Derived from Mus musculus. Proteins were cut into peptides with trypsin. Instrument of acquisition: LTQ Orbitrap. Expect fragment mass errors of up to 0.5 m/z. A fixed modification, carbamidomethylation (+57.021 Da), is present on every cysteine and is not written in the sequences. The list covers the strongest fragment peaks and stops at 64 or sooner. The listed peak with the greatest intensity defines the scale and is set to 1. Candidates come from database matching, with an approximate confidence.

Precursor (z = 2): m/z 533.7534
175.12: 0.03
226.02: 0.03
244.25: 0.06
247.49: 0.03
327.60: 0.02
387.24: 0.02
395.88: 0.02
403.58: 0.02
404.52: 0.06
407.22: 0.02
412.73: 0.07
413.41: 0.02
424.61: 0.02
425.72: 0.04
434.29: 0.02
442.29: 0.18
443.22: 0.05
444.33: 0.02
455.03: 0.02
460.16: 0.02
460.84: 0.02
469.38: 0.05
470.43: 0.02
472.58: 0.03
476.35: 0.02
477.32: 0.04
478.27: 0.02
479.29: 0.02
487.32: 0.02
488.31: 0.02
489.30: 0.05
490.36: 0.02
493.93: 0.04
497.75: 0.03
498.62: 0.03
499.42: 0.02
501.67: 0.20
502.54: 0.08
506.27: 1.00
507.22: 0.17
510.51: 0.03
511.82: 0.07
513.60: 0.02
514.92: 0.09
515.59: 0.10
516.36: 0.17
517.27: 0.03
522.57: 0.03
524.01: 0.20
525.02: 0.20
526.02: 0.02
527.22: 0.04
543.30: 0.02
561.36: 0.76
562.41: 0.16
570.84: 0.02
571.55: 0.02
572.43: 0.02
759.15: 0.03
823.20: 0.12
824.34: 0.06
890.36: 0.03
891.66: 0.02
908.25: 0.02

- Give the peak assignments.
    488.31 b4-H2O
  489.30 b4-NH3
  490.36 b4-NH3+i
  506.27 b4
  507.22 b4+i
  561.36 y5
  562.41 y5+i

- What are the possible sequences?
    RSM[Oxidation]DPGYPK [95%]

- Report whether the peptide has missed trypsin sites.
  After R1; 1 in total.

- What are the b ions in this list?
  b4.

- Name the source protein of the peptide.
  Neutrophil collagenase (Mmp8, O70138), residues 403 to 411.

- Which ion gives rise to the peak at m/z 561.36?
  The ion y5 accounts for m/z 561.36: the last 5 residues (PGYPK), charge 1+.